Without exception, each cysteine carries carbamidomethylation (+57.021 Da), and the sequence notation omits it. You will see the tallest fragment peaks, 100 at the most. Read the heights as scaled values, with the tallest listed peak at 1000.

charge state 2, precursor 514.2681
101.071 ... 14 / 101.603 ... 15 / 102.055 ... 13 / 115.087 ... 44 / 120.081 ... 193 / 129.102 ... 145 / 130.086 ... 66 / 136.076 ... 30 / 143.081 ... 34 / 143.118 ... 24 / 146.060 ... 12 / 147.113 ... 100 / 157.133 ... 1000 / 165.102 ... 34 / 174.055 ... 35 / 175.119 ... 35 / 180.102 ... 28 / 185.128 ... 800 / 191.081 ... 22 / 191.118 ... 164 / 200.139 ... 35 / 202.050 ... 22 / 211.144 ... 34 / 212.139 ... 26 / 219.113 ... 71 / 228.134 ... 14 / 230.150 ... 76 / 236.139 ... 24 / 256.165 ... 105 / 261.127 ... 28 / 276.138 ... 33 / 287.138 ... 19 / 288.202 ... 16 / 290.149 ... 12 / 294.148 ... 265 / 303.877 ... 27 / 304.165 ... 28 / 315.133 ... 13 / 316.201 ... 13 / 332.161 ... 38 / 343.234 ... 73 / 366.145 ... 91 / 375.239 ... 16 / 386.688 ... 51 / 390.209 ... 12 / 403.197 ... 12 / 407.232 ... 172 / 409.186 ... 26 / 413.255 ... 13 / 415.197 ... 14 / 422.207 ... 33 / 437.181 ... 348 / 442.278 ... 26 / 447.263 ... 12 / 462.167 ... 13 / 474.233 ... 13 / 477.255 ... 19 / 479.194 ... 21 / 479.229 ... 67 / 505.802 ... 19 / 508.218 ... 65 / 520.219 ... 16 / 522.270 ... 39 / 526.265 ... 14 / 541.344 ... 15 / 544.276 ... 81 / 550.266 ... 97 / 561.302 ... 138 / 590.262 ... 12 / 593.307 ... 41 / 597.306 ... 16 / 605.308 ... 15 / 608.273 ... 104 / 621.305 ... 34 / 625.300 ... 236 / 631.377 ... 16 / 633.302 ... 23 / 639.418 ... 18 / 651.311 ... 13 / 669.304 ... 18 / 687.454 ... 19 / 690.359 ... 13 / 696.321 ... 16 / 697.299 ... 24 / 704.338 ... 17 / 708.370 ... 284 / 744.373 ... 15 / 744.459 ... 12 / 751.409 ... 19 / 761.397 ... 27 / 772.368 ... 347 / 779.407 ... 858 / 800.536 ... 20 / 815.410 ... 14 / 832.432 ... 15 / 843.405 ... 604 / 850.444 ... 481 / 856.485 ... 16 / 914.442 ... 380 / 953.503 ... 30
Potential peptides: {"LAAFW(+31.99)LM(+15.99)K": 0.90}
Formula: C49H74N10O12S | Explained intensity: 86% | Cleavages seen: 7 of 7 | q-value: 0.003 | Measured neutral mass: 1026.522 Da
Assignments: {"147.113": "y1+ +K", "294.148": "y2+ +M(+15.99)", "407.232": "y3+ +L", "625.300": "y4+ +W(+31.99)", "772.368": "y5+ +F", "386.688": "y5++", "843.405": "y6+ +A", "422.207": "y6++", "914.442": "y7+ +A", "185.128": "b2+ +LA", "256.165": "b3+ +A", "621.305": "b5+ +FW(+31.99)", "129.102": "y1-H2O+", "130.086": "y1-NH3+", "230.150": "y2-CH4SO+", "276.138": "y2-H2O+", "343.234": "y3-CH4SO+", "390.209": "y3-NH3+", "561.302": "y4-CH4SO+", "608.273": "y4-NH3+", "708.370": "y5-CH4SO+", "779.407": "y6-CH4SO+", "850.444": "y7-CH4SO+", "157.133": "a2+", "593.307": "a5+", "115.087": "AA-CO internal", "143.081": "AA internal", "191.118": "AF-CO internal", "219.113": "AF internal", "261.127": "LM(+15.99) internal", "290.149": "AAF internal", "304.165": "W(+31.99)L-CO internal", "332.161": "W(+31.99)L internal", "366.145": "FW(+31.99) internal", "437.181": "AFW(+31.99) internal", "479.194": "W(+31.99)LM(+15.99) internal", "479.229": "FW(+31.99)L internal", "508.218": "AAFW(+31.99) internal", "550.266": "AFW(+31.99)L internal", "120.081": "imm(F)"}

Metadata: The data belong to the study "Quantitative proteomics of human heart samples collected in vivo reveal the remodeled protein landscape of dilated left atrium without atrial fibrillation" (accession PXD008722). Sample origin: Homo sapiens. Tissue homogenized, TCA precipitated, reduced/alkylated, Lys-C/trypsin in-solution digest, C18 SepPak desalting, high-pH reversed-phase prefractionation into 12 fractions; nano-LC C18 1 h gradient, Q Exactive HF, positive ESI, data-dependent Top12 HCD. Digest: trypsin. Which fragmentation method? HCD.